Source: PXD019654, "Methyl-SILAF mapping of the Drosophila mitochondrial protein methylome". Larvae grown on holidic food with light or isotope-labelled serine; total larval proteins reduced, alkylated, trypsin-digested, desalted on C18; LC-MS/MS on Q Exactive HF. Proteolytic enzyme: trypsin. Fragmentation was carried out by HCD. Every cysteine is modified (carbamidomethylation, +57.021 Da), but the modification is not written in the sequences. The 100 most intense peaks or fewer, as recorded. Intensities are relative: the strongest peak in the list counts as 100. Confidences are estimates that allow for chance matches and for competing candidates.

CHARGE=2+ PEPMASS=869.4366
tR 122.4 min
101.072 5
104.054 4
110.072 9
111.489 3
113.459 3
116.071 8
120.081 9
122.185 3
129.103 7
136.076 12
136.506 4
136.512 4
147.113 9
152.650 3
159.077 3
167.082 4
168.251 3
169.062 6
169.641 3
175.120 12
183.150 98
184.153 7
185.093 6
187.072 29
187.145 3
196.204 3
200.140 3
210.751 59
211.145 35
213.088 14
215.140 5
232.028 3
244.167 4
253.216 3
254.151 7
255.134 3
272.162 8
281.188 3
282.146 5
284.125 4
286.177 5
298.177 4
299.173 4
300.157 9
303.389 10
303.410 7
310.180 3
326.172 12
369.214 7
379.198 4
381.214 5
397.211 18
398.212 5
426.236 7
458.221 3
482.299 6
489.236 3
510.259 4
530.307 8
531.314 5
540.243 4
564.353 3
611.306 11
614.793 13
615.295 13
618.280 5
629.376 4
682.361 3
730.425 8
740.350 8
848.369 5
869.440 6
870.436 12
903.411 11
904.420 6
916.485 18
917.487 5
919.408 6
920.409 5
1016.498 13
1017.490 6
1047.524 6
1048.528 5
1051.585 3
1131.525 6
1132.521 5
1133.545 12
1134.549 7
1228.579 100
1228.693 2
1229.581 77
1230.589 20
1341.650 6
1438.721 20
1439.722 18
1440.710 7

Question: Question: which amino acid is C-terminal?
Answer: K, lysine.

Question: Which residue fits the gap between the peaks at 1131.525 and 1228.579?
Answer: For a gap of 97.054, the match is proline (P), with residue mass 97.053.

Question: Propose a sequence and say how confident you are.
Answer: EGIPIPDLYETEAYK, probability 0.99

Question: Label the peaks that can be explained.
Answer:
y1-H2O: 129.103
imm Y: 136.076
y1: 147.113
a2: 159.077
b2-H2O: 169.062
b2: 187.072
a3: 272.162
b3-H2O: 282.146
b3: 300.157
y2: 310.180
int IPD: 326.172
a4: 369.214
b4-H2O: 379.198
y3: 381.214
b4: 397.211
b4 iso1: 398.212
int PDLY: 489.236
y4: 510.259
y5: 611.306
y10^2: 614.793
y10^2 iso1: 615.295
int PDLYE: 618.280
y6: 740.350
precursor^2: 869.440
y7: 903.411
y7 iso1: 904.420
y8: 1016.498
y9: 1131.525
y9 iso1: 1132.521
y10: 1228.579
y10 iso1: 1229.581
y10 iso2: 1230.589
y12: 1438.721
y12 iso1: 1439.722

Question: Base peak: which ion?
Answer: The ion observed at m/z 1228.579 is y10. It represents the last 10 residues (PDLYETEAYK), charge 1+.

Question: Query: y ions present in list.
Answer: y1, y2, y3, y4, y5, y6, y7, y8, y9, y10 and y12.

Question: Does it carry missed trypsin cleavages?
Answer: No.